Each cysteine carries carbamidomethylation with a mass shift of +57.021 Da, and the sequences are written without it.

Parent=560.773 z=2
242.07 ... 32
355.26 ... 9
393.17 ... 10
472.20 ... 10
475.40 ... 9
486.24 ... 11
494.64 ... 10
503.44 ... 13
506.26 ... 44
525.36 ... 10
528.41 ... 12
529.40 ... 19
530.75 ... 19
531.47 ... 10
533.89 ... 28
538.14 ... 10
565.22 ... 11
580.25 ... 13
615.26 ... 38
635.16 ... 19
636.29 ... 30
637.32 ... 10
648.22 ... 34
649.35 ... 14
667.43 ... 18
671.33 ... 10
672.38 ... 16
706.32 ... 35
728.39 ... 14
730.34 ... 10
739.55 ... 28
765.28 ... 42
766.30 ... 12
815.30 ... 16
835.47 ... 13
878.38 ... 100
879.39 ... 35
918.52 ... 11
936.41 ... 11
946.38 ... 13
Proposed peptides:
1. (fo)-RTEAELSMR, 75%
2. none of these, 25%
Measured neutral mass: 1119.531 Da
Explained peaks: 393.17 [y3] | 486.24 [b4] | 506.26 [y4] | 615.26 [b5] | 635.16 [y5] | 706.32 [y6] | 728.39 [b6] | 815.30 [b7] | 835.47 [y7] | 936.41 [y8] | 946.38 [b8]

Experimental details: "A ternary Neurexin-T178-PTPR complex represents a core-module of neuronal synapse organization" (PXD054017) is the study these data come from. The study's record names Mus musculus and Rattus norvegicus. Protease used: trypsin. Which fragmentation method? CID. Fragments were measured at unit resolution, so match them within 0.5 m/z.